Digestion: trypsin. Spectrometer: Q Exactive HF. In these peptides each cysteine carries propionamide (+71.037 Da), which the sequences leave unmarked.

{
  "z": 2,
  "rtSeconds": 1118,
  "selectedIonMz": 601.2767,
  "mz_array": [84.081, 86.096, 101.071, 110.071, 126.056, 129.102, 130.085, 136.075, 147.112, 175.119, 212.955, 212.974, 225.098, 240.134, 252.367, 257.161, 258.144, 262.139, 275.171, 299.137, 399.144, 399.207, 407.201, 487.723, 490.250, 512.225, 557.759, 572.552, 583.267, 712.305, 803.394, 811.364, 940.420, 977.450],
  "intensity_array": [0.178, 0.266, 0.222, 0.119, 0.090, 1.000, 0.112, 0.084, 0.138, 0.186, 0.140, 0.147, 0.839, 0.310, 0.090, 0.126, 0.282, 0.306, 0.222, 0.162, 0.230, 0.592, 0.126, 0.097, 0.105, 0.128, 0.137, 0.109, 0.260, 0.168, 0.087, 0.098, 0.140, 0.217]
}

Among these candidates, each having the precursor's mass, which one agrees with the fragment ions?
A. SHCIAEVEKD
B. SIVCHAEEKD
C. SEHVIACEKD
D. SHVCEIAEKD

Best fit: A

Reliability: 99%
Fragment annotation:
84.081 → immonium K-NH3
86.096 → immonium L/I
110.071 → immonium H
225.098 → b2
240.134 → EK-H2O internal
258.144 → EK internal
262.139 → y2
399.144 → b3
490.250 → y4
512.225 → b4
557.759 → y9^2
583.267 → b5
712.305 → b6
811.364 → b7
940.420 → b8
977.450 → y8